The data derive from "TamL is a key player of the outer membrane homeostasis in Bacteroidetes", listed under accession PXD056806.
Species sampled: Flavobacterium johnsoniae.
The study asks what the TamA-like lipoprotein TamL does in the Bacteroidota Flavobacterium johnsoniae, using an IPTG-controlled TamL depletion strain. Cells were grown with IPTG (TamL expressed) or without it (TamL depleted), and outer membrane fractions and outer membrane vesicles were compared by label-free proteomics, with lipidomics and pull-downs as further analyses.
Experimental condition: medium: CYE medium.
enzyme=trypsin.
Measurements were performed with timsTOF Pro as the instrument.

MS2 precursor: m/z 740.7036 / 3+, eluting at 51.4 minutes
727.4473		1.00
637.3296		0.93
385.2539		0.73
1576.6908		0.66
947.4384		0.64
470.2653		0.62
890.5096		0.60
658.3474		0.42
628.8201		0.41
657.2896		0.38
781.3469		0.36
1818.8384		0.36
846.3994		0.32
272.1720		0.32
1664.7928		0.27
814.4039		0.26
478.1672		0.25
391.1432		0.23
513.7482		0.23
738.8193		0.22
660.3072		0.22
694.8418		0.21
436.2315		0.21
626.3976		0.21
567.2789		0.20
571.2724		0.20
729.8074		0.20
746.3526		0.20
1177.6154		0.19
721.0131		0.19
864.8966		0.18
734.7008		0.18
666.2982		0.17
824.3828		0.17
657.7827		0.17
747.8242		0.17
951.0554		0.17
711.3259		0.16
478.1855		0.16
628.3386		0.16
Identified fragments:
272.17,y(2)
385.25,y(3)
626.40,y(5)
727.45,y(6)
890.51,y(7)
637.33,y(11)++
694.84,y(12)++
470.27,b(4)
658.35,b(6)
947.44,b(9)
628.82,y(11)-NH3++
814.40,b(8)-H2O
513.75,b(10)-H2O++
657.29,b(13)-NH3++
738.82,b(14)-NH3++
1576.69,b(15)-H2O
1818.84,b(17)-NH3
734.70,precursor-H2O+++
391.14,int(TSSD)
Proposed peptide: NKNISTSSDPDGNYTLQLPR
ID confidence: probable
Alternatives: none
Modifications: none | Calculated mass: 2219.0818 Da | Mass error: +3.2 ppm | Explained intensity: 67% | From protein: TonB-dependent Receptor Plug Domain (SAMN05444388_101504, A0A1M5GPF1) | Protein positions: 190-209 | Species: Flavobacterium johnsoniae | Measured neutral mass: 2219.089 Da | Residues whose order the peaks leave open: N1-I4, S5-T6, P10-N13, L16-Q17, P19-R20